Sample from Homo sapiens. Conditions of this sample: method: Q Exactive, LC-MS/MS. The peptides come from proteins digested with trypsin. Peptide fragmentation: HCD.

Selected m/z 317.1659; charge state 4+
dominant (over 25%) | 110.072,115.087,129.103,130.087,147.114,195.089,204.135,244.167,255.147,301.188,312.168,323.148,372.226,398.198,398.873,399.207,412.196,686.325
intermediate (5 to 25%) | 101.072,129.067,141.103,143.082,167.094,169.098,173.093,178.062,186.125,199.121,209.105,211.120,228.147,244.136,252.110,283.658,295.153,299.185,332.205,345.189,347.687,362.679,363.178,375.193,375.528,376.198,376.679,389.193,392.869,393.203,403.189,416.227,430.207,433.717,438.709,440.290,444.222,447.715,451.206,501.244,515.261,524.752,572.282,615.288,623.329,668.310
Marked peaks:
m/z 147.114: y1+ +K
m/z 204.135: y2+ +G
m/z 301.188: y3+ +P
m/z 372.226: y4+ +A
m/z 255.147: y5++ +H
m/z 283.658: y6++ +G
m/z 623.329: y7+ +G
m/z 312.168: y7++
m/z 347.687: y8++ +A
m/z 376.198: y9++ +G
m/z 375.193: y12+++ +RSE
m/z 398.873: y13+++ +A
m/z 143.082: b2+ +AA
m/z 299.185: b3+ +R
m/z 515.261: b5+ +SE
m/z 572.282: b6+ +G
m/z 447.715: b10++
m/z 129.103: y1-H2O+
m/z 130.087: y1-NH3+
m/z 186.125: y2-H2O+
m/z 438.709: b10-H2O++
m/z 115.087: a2+
m/z 101.072: int(GA-CO)
m/z 129.067: int(GA)
m/z 141.103: int(AP-CO)
m/z 167.094: int(GH-CO)
m/z 169.098: int(AP)
m/z 195.089: int(GH)
m/z 209.105: int(HA)
m/z 228.147: int(AR)
m/z 252.110: int(GGH)
m/z 323.148: int(AGGH)
m/z 363.178: int(GHAP)
m/z 430.207: int(RSEG)
m/z 444.222: int(ARSE)
m/z 110.072: imm. H
m/z 375.528: y12+++ M+1
m/z 399.207: y13+++ M+1
Rank 1: AARSEGAGGHAPGK
Reliability: confident
Alternatives: -
Formula: C51H84N20O18; Monoisotopic mass: 1264.6272 Da; Precursor mass error: +5.7 ppm; Species: Homo sapiens; Neutral mass: 1264.634 Da; Stretches of unproven order: S4-E5